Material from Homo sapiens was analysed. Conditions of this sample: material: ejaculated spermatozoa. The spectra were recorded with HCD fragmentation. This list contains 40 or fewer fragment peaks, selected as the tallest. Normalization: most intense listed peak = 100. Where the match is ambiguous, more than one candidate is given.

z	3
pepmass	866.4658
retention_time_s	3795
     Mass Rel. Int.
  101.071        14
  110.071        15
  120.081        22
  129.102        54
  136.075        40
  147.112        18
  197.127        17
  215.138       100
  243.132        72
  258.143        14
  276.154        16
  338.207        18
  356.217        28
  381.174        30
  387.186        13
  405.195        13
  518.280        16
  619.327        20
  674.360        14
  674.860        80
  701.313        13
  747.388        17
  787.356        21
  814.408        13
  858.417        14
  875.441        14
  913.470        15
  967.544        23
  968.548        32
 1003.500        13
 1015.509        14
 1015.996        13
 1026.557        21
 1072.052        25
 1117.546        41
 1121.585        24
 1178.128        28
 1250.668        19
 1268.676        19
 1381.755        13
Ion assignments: 147.112: y1, 276.154: y2, 405.195: y3, 518.280: y4, 619.327: y5, 747.388: y6, 875.441: y7, 1003.500: y8, 1117.546: y9, 1015.509: y17 2+, 1072.052: y18 2+, 1121.585: y19 2+, 1178.128: y20 2+, 243.132: b2, 356.217: b3, 1268.676: b11, 1381.755: b12, 129.102: y1-H2O, 258.143: y2-H2O, 387.186: y3-H2O, 858.417: y7-NH3, 814.408: y14-NH3 2+, 338.207: b3-H2O, 1250.668: b11-H2O, 215.138: a2, 101.071: imm. Q
Best hit: EIIVLNDRVTDLVNQQQTLEEK - secure, 99%
Chemical formula: C111H189N31O40
Monoisotopic mass: 2596.3708 Da
Precursor mass error: +1.8 ppm
Intensity explained: 65%
Bonds covered: 15 of 21
Source protein: Outer dense fiber protein 2 (ODF2, Q5BJF6)
Location: 461-482
Protein's organism: Homo sapiens
Order taken from the database: E1-I2, N6-D11